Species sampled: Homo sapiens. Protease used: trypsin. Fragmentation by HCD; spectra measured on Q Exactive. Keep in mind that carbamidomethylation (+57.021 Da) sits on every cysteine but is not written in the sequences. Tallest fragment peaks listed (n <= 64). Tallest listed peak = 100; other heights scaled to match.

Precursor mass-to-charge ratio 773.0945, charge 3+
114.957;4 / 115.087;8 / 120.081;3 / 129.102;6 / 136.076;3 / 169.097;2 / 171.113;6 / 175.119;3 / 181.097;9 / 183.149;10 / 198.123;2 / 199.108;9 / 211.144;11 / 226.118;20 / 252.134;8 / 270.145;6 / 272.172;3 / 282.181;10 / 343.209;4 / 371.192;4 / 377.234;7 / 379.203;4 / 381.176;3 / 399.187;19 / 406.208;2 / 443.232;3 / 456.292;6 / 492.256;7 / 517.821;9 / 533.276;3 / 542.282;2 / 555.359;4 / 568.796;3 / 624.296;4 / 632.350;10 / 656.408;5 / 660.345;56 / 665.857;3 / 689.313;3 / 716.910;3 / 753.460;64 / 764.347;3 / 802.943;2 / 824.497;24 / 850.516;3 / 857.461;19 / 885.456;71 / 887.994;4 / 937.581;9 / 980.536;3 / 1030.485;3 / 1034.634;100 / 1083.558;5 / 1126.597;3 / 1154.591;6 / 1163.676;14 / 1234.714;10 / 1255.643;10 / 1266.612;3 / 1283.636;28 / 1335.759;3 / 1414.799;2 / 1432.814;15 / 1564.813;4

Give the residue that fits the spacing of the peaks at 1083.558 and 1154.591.
Gap 71.033: alanine (A), residue mass 71.037.

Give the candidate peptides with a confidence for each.
RFSTPAPQPTAEPLAPTVLAPR, probability 99%

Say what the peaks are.
120.081 immonium F, 169.097 internal PA, 171.113 internal TP-CO, 175.119 y1, 181.097 internal TP-H2O, 183.149 internal PL-CO, 198.123 internal PQ-CO, 199.108 internal TP, 211.144 internal PL, 226.118 internal PQ, 252.134 internal TPA-H2O, 270.145 internal TPA, 272.172 y2, 282.181 internal PLA, 343.209 y3, 377.234 y7^2, 379.203 b7^2, 399.187 internal PTAE, 443.232 b8^2, 456.292 y4, 492.256 b4, 517.821 y10^2, 533.276 b10-H2O^2, 542.282 b10^2, 555.359 y5, 568.796 b11-H2O^2, 624.296 internal PQPTAE, 632.350 a6, 656.408 y6, 660.345 b6, 716.910 y14^2, 753.460 y7, 824.497 y8, 857.461 a8, 885.456 b8, 937.581 y9, 1034.634 y10, 1083.558 b10, 1126.597 a11, 1154.591 b11, 1163.676 y11, 1234.714 y12, 1255.643 a12, 1266.612 b12-NH3, 1283.636 b12, 1335.759 y13, 1414.799 y14-H2O, 1432.814 y14, 1564.813 b15

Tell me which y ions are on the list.
y1, y2, y3, y4, y5, y6, y7, y8, y9, y10, y11, y12, y13 and y14.

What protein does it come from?
Synaptopodin 2-like protein (SYNPO2L, Q9H987), residues 889 to 910.